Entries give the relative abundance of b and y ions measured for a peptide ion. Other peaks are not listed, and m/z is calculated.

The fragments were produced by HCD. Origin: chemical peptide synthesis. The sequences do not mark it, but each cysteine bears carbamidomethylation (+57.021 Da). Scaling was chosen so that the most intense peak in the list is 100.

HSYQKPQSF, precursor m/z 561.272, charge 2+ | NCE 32
166.086   12 [y(1)], 225.098   97 [b(2)], 253.118   16 [y(2)],
322.661   1 [b(5) 2+], 371.188   6 [b(6) 2+], 381.177   7 [y(3)],
388.162   16 [b(3)], 435.217   9 [b(7) 2+], 478.230   100 [y(4)],
478.733   24 [b(8) 2+], 516.220   47 [b(4)], 606.325   37 [y(5)],
644.315   29 [b(5)], 734.383   10 [y(6)], 741.368   3 [b(6)],
869.426   8 [b(7)], 897.446   31 [y(7)], 956.458   1 [b(8)],
984.479   52 [y(8)]

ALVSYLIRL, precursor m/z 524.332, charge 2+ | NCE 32
132.102   1 [y(1)], 185.128   46 [b(2)], 284.197   6 [b(3)],
288.203   6 [y(2)], 339.221   1 [y(5) 2+], 371.229   2 [b(4)],
401.287   10 [y(3)], 514.371   17 [y(4)], 677.434   28 [y(5)],
764.466   100 [y(6)], 863.535   66 [y(7)], 976.619   1 [y(8)]

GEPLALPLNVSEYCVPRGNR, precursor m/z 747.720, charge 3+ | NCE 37
175.119   30 [y(1)], 187.071   8 [b(2)], 284.124   7 [b(3)],
346.183   4 [y(3)], 397.208   4 [b(4)], 468.245   8 [b(5)],
511.253   6 [y(8) 2+], 599.337   4 [y(5)], 619.291   12 [y(10) 2+],
668.825   5 [y(11) 2+], 698.406   4 [y(6)], 725.846   17 [y(12) 2+],
782.388   8 [y(13) 2+], 830.915   100 [y(14) 2+], 858.436   3 [y(7)],
887.457   17 [y(15) 2+], 922.975   23 [y(16) 2+], 979.517   8 [y(17) 2+],
1021.500   5 [y(8)], 1028.044   5 [y(18) 2+], 1237.574   7 [y(10)],
1450.686   5 [y(12)]

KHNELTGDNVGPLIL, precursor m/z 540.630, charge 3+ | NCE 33
132.102   86 [y(1)], 245.186   29 [y(2)], 266.161   3 [b(2)],
311.669   1 [b(5) 2+], 362.193   1 [b(6) 2+], 380.204   1 [b(3)],
448.217   4 [b(8) 2+], 455.323   1 [y(4)], 505.239   44 [b(9) 2+],
509.247   3 [b(4)], 554.773   15 [b(10) 2+], 583.283   100 [b(11) 2+],
622.331   6 [b(5)], 631.810   54 [b(12) 2+], 688.352   32 [b(13) 2+],
723.378   5 [b(6)], 744.894   4 [b(14) 2+], 780.400   2 [b(7)],
895.427   4 [b(8)], 1009.470   7 [b(9)], 1108.538   10 [b(10)],
1165.560   18 [b(11)], 1375.696   1 [b(13)]

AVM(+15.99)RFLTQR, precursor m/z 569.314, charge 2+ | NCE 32
171.113   32 [b(2)], 175.119   100 [y(1)], 404.225   29 [y(3)],
410.743   15 [y(6) 2+], 517.309   19 [y(4)], 664.378   52 [y(5)],
734.402   19 [b(6)], 835.449   9 [b(7)], 963.508   17 [b(8)]

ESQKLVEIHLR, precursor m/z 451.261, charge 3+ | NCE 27
175.119   16 [y(1)], 213.135   43 [y(3) 2+], 217.082   3 [b(2)],
269.677   67 [y(4) 2+], 288.203   39 [y(2)], 334.198   14 [y(5) 2+],
343.198   2 [b(6) 2+], 345.140   1 [b(3)], 383.732   19 [y(6) 2+],
407.719   1 [b(7) 2+], 425.262   100 [y(3)], 440.274   24 [y(7) 2+],
473.235   4 [b(4)], 504.322   30 [y(8) 2+], 532.790   1 [b(9) 2+],
538.346   53 [y(4)], 586.320   11 [b(5)], 589.332   1 [b(10) 2+],
611.867   15 [y(10) 2+], 667.389   86 [y(5)], 685.388   8 [b(6)],
766.457   21 [y(6)], 814.430   13 [b(7)], 879.541   11 [y(7)],
927.515   3 [b(8)]

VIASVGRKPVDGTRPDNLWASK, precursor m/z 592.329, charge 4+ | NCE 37
147.113   38 [y(1)], 213.160   42 [b(2)], 234.145   61 [y(2)],
284.197   5 [b(3)], 305.182   27 [y(3)], 491.261   9 [y(4)],
622.823   43 [y(11) 2+], 633.006   5 [y(17) 3+], 666.029   7 [y(18) 3+],
680.336   3 [y(12) 2+], 695.040   29 [y(19) 3+], 718.388   6 [y(6)],
718.719   100 [y(20) 3+], 756.413   21 [y(21) 3+], 842.444   4 [y(15) 2+],
881.982   4 [b(17) 2+], 930.468   7 [y(8)]

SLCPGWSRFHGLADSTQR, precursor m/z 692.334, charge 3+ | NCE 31
175.119   8 [y(1)], 201.123   10 [b(2)], 303.178   1 [y(2)],
361.154   7 [b(3)], 491.257   13 [y(4)], 492.746   1 [y(9) 2+],
606.284   4 [y(5)], 643.298   1 [b(11) 2+], 644.331   1 [y(11) 2+],
677.321   6 [y(6)], 687.847   9 [y(12) 2+], 780.887   6 [y(13) 2+],
790.405   2 [y(7)], 809.398   12 [y(14) 2+], 847.427   8 [y(8)],
857.924   100 [y(15) 2+], 937.939   17 [y(16) 2+]

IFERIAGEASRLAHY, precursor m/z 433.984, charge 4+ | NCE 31
182.081   19 [y(1)], 261.160   2 [b(2)], 273.655   1 [b(4) 2+],
319.140   6 [y(2)], 330.185   1 [y(5) 2+], 373.701   1 [y(6) 2+],
390.177   1 [y(3)], 409.219   6 [y(7) 2+], 410.891   1 [b(11) 3+],
448.577   3 [y(12) 3+], 448.586   3 [b(12) 3+], 473.741   1 [y(8) 2+],
491.592   28 [y(13) 3+], 502.251   3 [y(9) 2+], 503.261   1 [y(4)],
537.770   3 [y(10) 2+], 540.615   100 [y(14) 3+], 546.303   2 [b(4)],
594.312   2 [y(11) 2+], 615.833   5 [b(11) 2+], 659.362   1 [y(5)],
672.363   1 [y(12) 2+], 672.375   1 [b(12) 2+], 707.894   2 [b(13) 2+],
736.884   1 [y(13) 2+], 746.394   2 [y(6)], 817.432   1 [y(7)],
1003.496   1 [y(9)], 1074.533   1 [y(10)]

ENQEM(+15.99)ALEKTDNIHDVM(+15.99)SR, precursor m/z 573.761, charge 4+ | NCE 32
175.119   27 [y(1)], 244.093   12 [b(2)], 380.674   62 [y(6) 2+],
494.237   28 [y(8) 2+], 508.255   40 [y(4)], 525.259   42 [y(13) 3+],
548.939   42 [y(14) 3+], 551.751   11 [y(9) 2+], 557.254   36 [b(14) 3+],
597.950   31 [y(15) 3+], 623.282   100 [y(5)], 640.965   37 [y(16) 3+],
666.322   58 [y(11) 2+], 683.651   14 [y(17) 3+], 730.844   31 [y(12) 2+],
760.341   52 [y(6)], 766.849   9 [b(13) 2+], 787.386   32 [y(13) 2+],
822.904   36 [y(14) 2+], 873.425   11 [y(7)]

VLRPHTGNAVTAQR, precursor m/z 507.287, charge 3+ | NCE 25
175.119   4 [y(1)], 213.160   3 [b(2)], 238.135   2 [y(4) 2+],
287.669   2 [y(5) 2+], 302.190   13 [b(5) 2+], 303.178   3 [y(2)],
352.714   20 [b(6) 2+], 369.261   9 [b(3)], 374.215   13 [y(3)],
380.209   2 [y(7) 2+], 381.224   17 [b(7) 2+], 438.246   46 [b(8) 2+],
459.244   7 [y(9) 2+], 466.314   1 [b(4)], 473.764   100 [b(9) 2+],
475.262   96 [y(4)], 523.299   36 [b(10) 2+], 527.773   1 [y(10) 2+],
573.823   5 [b(11) 2+], 574.331   50 [y(5)], 576.299   7 [y(11) 2+],
603.373   27 [b(5)], 609.341   1 [b(12) 2+], 645.368   20 [y(6)],
654.350   16 [y(12) 2+], 673.370   2 [b(13) 2+], 704.420   1 [b(6)],
710.892   12 [y(13) 2+], 759.411   15 [y(7)], 761.442   3 [b(7)],
816.432   18 [y(8)], 875.485   2 [b(8)], 917.480   4 [y(9)],
946.522   4 [b(9)], 1045.590   1 [b(10)]

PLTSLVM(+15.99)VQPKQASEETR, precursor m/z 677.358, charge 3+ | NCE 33
175.119   47 [y(1)], 211.144   100 [b(2)], 276.167   34 [y(2)],
312.192   25 [b(3)], 399.224   8 [b(4)], 405.209   9 [y(3)],
512.308   8 [b(5)], 523.267   23 [y(9) 2+], 534.252   8 [y(4)],
587.297   7 [y(10) 2+], 621.284   19 [y(5)], 636.831   8 [y(11) 2+],
692.321   23 [y(6)], 710.348   18 [y(12) 2+], 759.883   24 [y(13) 2+],
816.425   16 [y(14) 2+], 820.380   29 [y(7)], 859.941   20 [y(15) 2+],
910.465   58 [y(16) 2+], 948.474   10 [y(8)], 967.007   18 [y(17) 2+],
1045.527   77 [y(9)], 1173.586   18 [y(10)], 1272.654   9 [y(11)],
1419.690   6 [y(12)]

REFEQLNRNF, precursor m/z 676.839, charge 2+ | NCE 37
166.086   18 [y(1)], 280.129   14 [y(2)], 286.151   29 [b(2)],
345.664   7 [b(5) 2+], 433.219   27 [b(3)], 436.230   16 [y(3)],
459.227   1 [b(7) 2+], 534.267   31 [y(8) 2+], 537.278   77 [b(8) 2+],
550.273   33 [y(4)], 562.262   100 [b(4)], 594.299   32 [b(9) 2+],
663.357   21 [y(5)], 690.321   96 [b(5)], 791.416   37 [y(6)],
803.405   50 [b(6)], 917.448   50 [b(7)], 920.458   32 [y(7)],
1067.527   42 [y(8)], 1073.549   2 [b(8)], 1196.569   28 [y(9)]

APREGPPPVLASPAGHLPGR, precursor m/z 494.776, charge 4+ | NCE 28
169.097   3 [b(2)], 175.119   3 [y(1)], 232.140   1 [y(2)],
256.135   2 [b(5) 2+], 290.172   2 [y(5) 2+], 297.831   1 [y(9) 3+],
304.661   76 [b(6) 2+], 318.682   4 [y(6) 2+], 325.198   3 [b(3)],
329.193   24 [y(3)], 353.188   100 [b(7) 2+], 359.205   4 [y(11) 3+],
401.714   56 [b(8) 2+], 402.727   61 [y(8) 2+], 424.579   5 [y(13) 3+],
442.277   9 [y(4)], 446.243   45 [y(9) 2+], 451.248   26 [b(9) 2+],
454.241   1 [b(4)], 456.930   18 [y(14) 3+], 481.762   46 [y(10) 2+],
489.281   5 [y(15) 3+], 507.790   8 [b(10) 2+], 508.288   5 [y(16) 3+],
511.262   22 [b(5)], 512.276   5 [b(16) 3+], 538.304   86 [y(11) 2+],
543.309   2 [b(11) 2+], 551.302   2 [y(17) 3+], 579.336   5 [y(5)],
587.838   34 [y(12) 2+], 603.336   2 [y(18) 3+], 608.315   19 [b(6)],
635.687   2 [y(19) 3+], 636.358   87 [y(6)], 636.365   87 [y(13) 2+],
684.891   23 [y(14) 2+], 705.368   5 [b(7)], 707.395   5 [y(7)],
804.448   22 [y(8)], 891.480   10 [y(9)], 901.489   13 [b(9)],
962.517   9 [y(10)], 1075.601   5 [y(11)]